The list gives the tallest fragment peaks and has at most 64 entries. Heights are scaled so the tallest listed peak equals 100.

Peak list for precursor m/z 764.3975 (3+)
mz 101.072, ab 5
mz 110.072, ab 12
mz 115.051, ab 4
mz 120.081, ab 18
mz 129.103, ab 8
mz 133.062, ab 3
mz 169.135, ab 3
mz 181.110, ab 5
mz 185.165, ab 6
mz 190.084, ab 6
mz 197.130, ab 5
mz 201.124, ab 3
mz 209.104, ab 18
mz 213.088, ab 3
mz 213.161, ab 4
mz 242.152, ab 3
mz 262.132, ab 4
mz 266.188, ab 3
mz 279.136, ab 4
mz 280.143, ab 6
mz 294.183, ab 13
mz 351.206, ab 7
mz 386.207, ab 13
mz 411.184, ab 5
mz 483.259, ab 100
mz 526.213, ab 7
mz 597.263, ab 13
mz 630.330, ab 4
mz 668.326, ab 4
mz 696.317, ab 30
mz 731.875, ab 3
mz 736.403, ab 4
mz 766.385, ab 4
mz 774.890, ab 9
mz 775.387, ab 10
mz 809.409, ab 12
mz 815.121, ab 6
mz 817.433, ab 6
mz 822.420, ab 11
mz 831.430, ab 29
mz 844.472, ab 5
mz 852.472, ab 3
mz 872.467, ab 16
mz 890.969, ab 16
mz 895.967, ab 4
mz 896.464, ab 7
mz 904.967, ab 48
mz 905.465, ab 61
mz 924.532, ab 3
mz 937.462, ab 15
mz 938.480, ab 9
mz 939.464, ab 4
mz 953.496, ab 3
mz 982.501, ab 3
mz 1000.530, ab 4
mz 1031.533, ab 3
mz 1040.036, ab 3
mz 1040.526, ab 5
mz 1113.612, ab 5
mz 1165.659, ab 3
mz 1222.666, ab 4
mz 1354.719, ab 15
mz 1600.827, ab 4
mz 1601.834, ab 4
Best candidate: HAAMDAVLQPGDRVSLFPPVGGG [confident, 99%]
PTMs: none; Calculated monoisotopic mass: 2290.1528 Da; Intensity explained: 78%; Cleavages seen: 13 of 22; Precursor neutral mass: 2290.171 Da; Residues whose order the peaks leave open: H1-A2, A6-V7, P10-S15, P19-V20
Fragment ions: 133.06: y2, 190.08: y3, 386.21: y5, 483.26: y6, 630.33: y7, 1354.72: y14, 209.10: b2, 280.14: b3, 411.18: b4, 526.21: b5, 696.32: b7, 809.41: b8, 937.46: b9, 774.89: b15(2+), 831.43: b16(2+), 904.97: b17(2+), 953.50: b18(2+), 115.05: y2-18, 262.13: b3-18, 766.39: b15-17(2+), 822.42: b16-18(2+), 895.97: b17-18(2+), 896.46: b17-17(2+), 181.11: a2, 668.33: a7, 169.14: int(PV-28), 185.17: int(VL-28), 197.13: int(PV), 201.12: int(SL), 213.16: int(VL), 242.15: int(LQ), 294.18: int(PPV), 351.21: int(PPVG), 101.07: imm. Q, 110.07: imm. H, 120.08: imm. F, 775.39: b15(2+) 13C, 905.47: b17(2+) 13C

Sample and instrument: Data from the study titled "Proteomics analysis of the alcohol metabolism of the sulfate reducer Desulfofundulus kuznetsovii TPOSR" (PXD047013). Taxonomy: Desulfofundulus sp. TPOSR. Conditions of this sample: strain: TPOSR (DSM 110707); genome: GCF_011393055.1; material: cells; treatment: methanol (20 mM) as electron donor; time: mid-exponential phase. Proteolytic enzyme: trypsin. Tandem mass spectra were obtained on Orbitrap Exploris 480 by means of HCD fragmentation.